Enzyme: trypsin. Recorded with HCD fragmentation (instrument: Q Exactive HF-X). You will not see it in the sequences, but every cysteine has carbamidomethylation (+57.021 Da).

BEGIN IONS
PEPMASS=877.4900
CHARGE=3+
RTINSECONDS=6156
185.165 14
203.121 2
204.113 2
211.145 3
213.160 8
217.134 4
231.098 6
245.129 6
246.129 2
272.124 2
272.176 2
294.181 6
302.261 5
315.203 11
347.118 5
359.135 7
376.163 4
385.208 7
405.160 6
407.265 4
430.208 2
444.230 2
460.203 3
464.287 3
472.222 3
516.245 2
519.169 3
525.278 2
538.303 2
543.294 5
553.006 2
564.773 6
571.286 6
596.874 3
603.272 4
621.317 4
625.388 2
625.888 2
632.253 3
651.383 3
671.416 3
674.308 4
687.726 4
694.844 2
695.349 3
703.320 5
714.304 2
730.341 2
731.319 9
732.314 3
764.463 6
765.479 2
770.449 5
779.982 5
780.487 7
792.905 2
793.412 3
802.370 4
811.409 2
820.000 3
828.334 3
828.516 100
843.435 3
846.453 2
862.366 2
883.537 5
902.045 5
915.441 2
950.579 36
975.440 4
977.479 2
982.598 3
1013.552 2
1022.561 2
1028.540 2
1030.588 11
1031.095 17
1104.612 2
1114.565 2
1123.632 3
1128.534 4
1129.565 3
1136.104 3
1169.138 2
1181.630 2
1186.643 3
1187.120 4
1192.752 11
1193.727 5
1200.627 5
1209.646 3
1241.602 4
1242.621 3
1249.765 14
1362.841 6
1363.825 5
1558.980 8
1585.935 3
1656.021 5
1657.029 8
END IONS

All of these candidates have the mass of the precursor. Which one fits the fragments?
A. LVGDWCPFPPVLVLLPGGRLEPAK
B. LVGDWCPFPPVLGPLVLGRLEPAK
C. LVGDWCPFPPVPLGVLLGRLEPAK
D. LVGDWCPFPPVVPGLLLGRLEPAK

B fits best. b and y ions matched in the spectrum: 19 for A, 23 for B, 18 for C and 18 for D.

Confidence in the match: 0.99
What each peak is:
185.165,a(2)
211.145,internal PL
213.160,b(2)
217.134,internal PF-28
245.129,internal PF
272.124,internal VGD
294.181,internal PPV
315.203,y(3)
347.118,internal WC
359.135,internal GDW
385.208,b(4)
405.160,internal CPF
407.265,internal PPVL
464.287,internal PPVLG
519.169,internal GDWC
538.303,internal PFPPV
543.294,a(5)
571.286,b(5)
596.874,y(11)^2
625.388,y(12)^2
625.888,y(12)^2 M+1
651.383,internal PFPPVL
703.320,a(6)
731.319,b(6)
770.449,y(7)
779.982,y(15)^2
780.487,y(15)^2 M+1
820.000,y(16)-17^2
828.516,y(16)^2
883.537,y(8)
902.045,y(17)^2
950.579,y(18)^2
975.440,b(8)
982.598,y(9)
1030.588,y(19)^2
1031.095,y(19)^2 M+1
1123.632,y(20)^2
1192.752,y(11)
1209.646,y(22)^2
1249.765,y(12)
1362.841,y(13)
1558.980,y(15)
1656.021,y(16)
1657.029,y(16) M+1